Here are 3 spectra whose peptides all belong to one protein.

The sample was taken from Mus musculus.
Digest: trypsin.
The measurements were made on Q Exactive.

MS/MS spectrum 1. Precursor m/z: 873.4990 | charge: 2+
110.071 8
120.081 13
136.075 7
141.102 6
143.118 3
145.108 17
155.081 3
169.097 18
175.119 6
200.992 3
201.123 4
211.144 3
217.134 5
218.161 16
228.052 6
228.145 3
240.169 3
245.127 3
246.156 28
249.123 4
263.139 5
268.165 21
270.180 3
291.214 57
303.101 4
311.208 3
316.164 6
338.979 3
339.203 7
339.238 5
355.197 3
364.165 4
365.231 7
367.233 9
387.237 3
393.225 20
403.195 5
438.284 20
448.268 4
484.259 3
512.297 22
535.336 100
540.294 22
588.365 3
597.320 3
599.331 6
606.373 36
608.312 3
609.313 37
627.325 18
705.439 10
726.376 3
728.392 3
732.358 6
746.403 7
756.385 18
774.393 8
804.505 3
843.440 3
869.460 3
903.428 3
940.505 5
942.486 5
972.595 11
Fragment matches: 291.214 [y1+], 438.284 [y2+], 535.336 [y3+], 606.373 [y4+], 705.439 [y5+], 804.505 [y6+], 972.595 [y8+], 246.156 [b1+], 393.225 [b2+], 540.294 [b3+], 627.325 [b4+], 774.393 [b5+], 942.486 [b7+], 588.365 [y4-H2O+], 609.313 [b4-H2O+], 756.385 [b5-H2O+], 218.161 [a1+], 365.231 [a2+], 512.297 [a3+], 599.331 [a4+], 746.403 [a5+], 141.102 [internal PA-CO], 169.097 [internal PA], 217.134 [internal FP-CO], 245.127 [internal FP], 268.165 [internal PAV], 270.180 [internal AVV], 316.164 [internal FPA], 367.233 [internal PAVV], 403.195 [internal SFPA], 120.081 [F immonium], 145.108 [intact tag]
Candidate sequences:
1. (+144.10)-TFFSFPAVVAPFK(+144.10) - 0.99

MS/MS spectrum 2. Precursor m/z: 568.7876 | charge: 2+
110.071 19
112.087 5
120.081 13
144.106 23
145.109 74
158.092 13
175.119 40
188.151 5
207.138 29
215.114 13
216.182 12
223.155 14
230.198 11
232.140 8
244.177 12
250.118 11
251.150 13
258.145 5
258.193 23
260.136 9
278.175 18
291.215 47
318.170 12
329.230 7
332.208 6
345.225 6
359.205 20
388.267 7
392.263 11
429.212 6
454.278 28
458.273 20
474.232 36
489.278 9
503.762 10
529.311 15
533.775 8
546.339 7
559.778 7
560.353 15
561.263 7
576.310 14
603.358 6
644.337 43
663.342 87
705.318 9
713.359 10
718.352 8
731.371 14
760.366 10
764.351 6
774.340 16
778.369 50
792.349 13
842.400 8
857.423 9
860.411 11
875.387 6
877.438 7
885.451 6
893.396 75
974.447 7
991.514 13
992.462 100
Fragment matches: 175.119 [y1+], 232.140 [y2+], 345.225 [y3+], 489.278 [y5+], 576.310 [y6+], 663.342 [y7+], 778.369 [y8+], 893.396 [y9+], 244.177 [b1+], 359.205 [b2+], 474.232 [b3+], 561.263 [b4+], 705.318 [b6+], 792.349 [b7+], 158.092 [y1-NH3+], 215.114 [y2-NH3+], 760.366 [y8-H2O+], 875.387 [y9-H2O+], 774.340 [b7-H2O+], 216.182 [a1+], 764.351 [a7+], 559.778 [precursor-H2O++], 258.145 [internal GSI], 112.087 [R-NH3 immonium], 145.109 [intact tag]
Candidate sequences:
1. (+144.10)-VDDSSGSIGR - 0.99

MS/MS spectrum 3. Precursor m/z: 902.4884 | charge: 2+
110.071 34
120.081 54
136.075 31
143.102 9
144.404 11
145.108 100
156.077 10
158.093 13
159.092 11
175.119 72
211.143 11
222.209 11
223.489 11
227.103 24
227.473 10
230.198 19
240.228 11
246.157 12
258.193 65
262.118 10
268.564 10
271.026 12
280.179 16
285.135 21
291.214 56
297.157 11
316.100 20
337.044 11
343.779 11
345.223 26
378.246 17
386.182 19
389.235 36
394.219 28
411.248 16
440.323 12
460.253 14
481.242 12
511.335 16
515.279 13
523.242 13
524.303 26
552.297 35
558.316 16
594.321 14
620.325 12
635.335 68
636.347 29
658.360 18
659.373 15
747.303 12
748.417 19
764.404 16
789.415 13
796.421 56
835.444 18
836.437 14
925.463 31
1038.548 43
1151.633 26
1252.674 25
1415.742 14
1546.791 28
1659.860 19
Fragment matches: 175.119 [y1+], 411.248 [y3+], 558.316 [y4+], 796.421 [y6+], 925.463 [y7+], 1038.548 [y8+], 1151.633 [y9+], 1252.674 [y10+], 1415.742 [y11+], 1546.791 [y12+], 258.193 [b1+], 389.235 [b2+], 552.297 [b3+], 158.093 [y1-NH3+], 394.219 [y3-NH3+], 635.335 [b4-H2O+], 748.417 [b5-H2O+], 230.198 [a1+], 524.303 [a3+], 285.135 [internal FH], 386.182 [internal HTF], 481.242 [internal LEHT], 523.242 [internal HTFH], 110.071 [H immonium], 120.081 [F immonium], 136.075 [Y immonium], 145.108 [intact tag]
Candidate sequences:
1. (+144.10)-IMYTILEHTFHVR - 0.99

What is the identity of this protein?
Glycine--tRNA ligase (Gars1, Q9CZD3).

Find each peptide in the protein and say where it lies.
IMYTILEHTFHVR (574-586), TFFSFPAVVAPFK (593-605), VDDSSGSIGR (637-646).

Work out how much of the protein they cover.
covered=36; length=729 residues; coverage=5%